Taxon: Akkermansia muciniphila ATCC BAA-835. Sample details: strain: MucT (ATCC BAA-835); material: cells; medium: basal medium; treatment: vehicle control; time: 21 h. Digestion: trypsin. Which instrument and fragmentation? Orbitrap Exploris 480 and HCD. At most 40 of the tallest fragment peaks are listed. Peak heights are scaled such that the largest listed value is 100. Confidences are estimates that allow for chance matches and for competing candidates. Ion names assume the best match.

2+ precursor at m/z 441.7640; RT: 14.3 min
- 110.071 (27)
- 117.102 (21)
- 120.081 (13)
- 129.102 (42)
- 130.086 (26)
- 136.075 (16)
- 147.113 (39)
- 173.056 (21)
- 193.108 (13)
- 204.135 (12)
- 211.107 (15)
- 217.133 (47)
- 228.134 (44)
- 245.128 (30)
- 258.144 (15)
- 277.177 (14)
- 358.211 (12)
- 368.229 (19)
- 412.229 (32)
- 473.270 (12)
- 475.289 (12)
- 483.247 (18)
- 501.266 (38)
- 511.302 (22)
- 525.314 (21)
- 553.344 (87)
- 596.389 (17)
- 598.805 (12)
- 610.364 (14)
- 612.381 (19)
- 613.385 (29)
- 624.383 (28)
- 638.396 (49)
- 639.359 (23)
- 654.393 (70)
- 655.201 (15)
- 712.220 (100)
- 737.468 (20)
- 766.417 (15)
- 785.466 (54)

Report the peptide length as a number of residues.
Number of residues: 7.

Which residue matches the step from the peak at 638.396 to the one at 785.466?
A difference of 147.070 is observed; it matches phenylalanine (F), residue mass 147.068.

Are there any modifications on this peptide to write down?
Negative.

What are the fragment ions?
{"147.113": "y1", "412.229": "y3", "525.314": "y4", "638.396": "y5", "785.466": "y6", "245.128": "b2", "358.211": "b3", "129.102": "y1-H2O", "130.086": "y1-NH3", "258.144": "y2-NH3", "217.133": "a2", "511.302": "internal-FILH", "110.071": "H immonium", "120.081": "F immonium"}

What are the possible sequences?
- PFILHQK, probability 99%

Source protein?
Queuine tRNA-ribosyltransferase (tgt, B2UMR2), residues 2 to 8.